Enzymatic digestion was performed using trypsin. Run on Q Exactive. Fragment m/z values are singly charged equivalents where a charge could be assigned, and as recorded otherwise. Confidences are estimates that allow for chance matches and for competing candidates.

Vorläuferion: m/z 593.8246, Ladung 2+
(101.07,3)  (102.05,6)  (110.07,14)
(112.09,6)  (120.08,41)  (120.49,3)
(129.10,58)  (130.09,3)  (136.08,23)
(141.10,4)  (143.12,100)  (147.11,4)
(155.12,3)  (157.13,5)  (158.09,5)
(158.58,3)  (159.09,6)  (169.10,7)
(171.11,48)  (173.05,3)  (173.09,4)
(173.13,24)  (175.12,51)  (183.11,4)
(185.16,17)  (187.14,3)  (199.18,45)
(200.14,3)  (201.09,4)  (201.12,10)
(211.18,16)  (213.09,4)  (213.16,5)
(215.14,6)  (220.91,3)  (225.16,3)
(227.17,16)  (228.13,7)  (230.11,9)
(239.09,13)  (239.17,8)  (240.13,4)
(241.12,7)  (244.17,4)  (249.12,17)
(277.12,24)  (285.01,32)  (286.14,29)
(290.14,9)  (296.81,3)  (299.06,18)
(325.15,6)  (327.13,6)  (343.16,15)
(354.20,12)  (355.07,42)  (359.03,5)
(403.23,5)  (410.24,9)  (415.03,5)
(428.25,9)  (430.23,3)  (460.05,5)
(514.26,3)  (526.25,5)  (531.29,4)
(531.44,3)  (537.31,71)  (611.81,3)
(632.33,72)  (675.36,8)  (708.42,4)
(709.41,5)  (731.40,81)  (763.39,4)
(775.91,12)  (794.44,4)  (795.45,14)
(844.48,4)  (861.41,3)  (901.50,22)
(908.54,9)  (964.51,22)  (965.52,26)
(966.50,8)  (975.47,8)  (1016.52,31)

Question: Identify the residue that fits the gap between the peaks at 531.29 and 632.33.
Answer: Delta = 101.04; match: threonine (T) (residue mass 101.05).

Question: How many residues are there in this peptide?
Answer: It contains 11 residues.

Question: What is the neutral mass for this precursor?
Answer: 1185.635 Da. Working: subtract the proton mass 1.00728 from the m/z, then multiply by 2.

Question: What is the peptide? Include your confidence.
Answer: GLDGLVTQIDR
Match probability: 99%

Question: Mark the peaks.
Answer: y1 = 175.12, y2 = 290.14, y3 = 403.23, y4 = 531.29, y5 = 632.33, y6 = 731.40, y7 = 844.48, y8 = 901.50, y9 = 1016.52, b2 = 171.11, b3 = 286.14, b4 = 343.16, y1-NH3 = 158.09, y4-NH3 = 514.26, b4-H2O = 325.15, a2 = 143.12, internal DG = 173.05, internal VT-CO = 173.13, internal VT-H2O = 183.11, internal LV-CO = 185.16, internal VT = 201.12, internal LV = 213.16, internal TQ = 230.11, Q immonium = 101.07, R-NH3 immonium = 112.09

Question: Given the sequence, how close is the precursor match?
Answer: That is an error of -0.6 ppm, since the calculated m/z is 593.8250.

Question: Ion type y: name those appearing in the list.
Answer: y1, y2, y3, y4, y5, y6, y7, y8 and y9.